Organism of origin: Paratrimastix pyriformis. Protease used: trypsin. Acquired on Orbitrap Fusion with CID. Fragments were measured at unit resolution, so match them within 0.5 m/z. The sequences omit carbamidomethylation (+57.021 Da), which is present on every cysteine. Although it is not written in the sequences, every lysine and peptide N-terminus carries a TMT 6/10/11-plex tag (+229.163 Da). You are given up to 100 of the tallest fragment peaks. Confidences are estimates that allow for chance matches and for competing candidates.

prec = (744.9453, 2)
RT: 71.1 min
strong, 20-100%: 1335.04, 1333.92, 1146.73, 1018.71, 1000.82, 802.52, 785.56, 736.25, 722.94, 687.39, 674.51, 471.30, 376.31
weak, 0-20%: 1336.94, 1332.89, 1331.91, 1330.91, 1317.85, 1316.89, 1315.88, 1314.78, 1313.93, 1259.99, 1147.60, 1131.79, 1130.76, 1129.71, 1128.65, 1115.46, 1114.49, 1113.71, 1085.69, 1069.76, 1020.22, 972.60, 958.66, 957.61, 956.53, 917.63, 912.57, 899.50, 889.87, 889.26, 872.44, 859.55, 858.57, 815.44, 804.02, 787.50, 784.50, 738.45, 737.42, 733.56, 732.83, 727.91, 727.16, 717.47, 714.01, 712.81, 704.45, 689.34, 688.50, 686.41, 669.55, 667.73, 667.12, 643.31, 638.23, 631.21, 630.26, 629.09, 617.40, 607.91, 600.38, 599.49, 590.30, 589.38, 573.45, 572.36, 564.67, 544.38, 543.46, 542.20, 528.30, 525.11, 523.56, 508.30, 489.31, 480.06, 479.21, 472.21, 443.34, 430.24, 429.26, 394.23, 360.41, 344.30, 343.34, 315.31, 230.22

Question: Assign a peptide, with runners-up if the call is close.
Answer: LQTDQGQLK
Confidence: high

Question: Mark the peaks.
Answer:
376.31  y1
489.31  y2
617.40  y3
674.51  y4
802.52  y5
917.63  y6
1018.71  y7
1146.73  y8
343.34  b1
471.30  b2
572.36  b3
687.39  b4
815.44  b5
872.44  b6
1113.71  b8
600.38  y3-NH3
784.50  y5-H2O
785.56  y5-NH3
899.50  y6-H2O
1128.65  y8-H2O
1129.71  y8-NH3
669.55  b4-H2O
315.31  a1
443.34  a2
544.38  a3
787.50  a5
972.60  a7
1085.69  a8
736.25  prec-H2O^2
472.21  b2+i
573.45  b3+i
688.50  b4+i
1130.76  y8-NH3+i
1147.60  y8+i